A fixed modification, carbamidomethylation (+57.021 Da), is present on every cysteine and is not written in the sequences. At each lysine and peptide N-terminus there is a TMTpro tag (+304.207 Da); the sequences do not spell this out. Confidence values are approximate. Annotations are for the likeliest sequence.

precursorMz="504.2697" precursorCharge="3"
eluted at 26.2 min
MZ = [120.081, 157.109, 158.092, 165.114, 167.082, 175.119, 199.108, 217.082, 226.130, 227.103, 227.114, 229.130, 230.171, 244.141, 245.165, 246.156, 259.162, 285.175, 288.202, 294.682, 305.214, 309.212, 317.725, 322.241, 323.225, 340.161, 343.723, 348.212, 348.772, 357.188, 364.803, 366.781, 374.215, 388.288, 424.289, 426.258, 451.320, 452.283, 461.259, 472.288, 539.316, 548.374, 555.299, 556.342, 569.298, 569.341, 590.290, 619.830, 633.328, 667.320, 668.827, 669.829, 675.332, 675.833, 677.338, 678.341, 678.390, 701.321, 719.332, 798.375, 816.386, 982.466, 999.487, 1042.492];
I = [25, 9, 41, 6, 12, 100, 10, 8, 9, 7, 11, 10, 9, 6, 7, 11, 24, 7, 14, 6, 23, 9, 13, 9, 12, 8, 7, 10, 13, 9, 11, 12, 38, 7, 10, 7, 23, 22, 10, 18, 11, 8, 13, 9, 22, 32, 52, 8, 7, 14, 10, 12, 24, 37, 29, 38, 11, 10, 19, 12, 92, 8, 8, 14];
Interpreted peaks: 175.119 [y1 +R] | 246.156 [y2 +A] | 374.215 [y3 +Q] | 590.290 [y5 +SE] | 719.332 [y6 +E] | 816.386 [y7 +P] | 452.283 [b1 +F] | 539.316 [b2 +S] | 348.212 [b3++ +R] | 461.259 [b5++ +PE] | 569.298 [b7++ +SE] | 633.328 [b8++ +Q] | 157.109 [y1-H2O] | 158.092 [y1-NH3] | 229.130 [y2-NH3] | 357.188 [y3-NH3] | 701.321 [y6-H2O] | 798.375 [y7-H2O] | 1042.492 [y9-NH3] | 678.390 [b3-NH3] | 424.289 [a1] | 199.108 [internal-PE-CO] | 217.082 [internal-ES] | 226.130 [internal-SR-H2O] | 227.103 [internal-PE] | 244.141 [internal-SR] | 120.081 [immonium F] | 305.214 [intact tag]
Possible sequences:
#1 FSRPESEQAR [very high, 99%]
PTMs: only the fixed ones | Calculated monoisotopic mass: 1509.7860 Da | Mass error: +0.8 ppm | Intensity explained: 55% | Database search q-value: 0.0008 | Residues whose order the peaks leave open: S6-E7

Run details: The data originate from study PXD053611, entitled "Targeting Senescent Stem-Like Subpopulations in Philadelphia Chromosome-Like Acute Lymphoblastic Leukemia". The sample derives from Mus musculus. Enzymatic digestion was performed using trypsin. These are HCD spectra acquired on Q Exactive HF.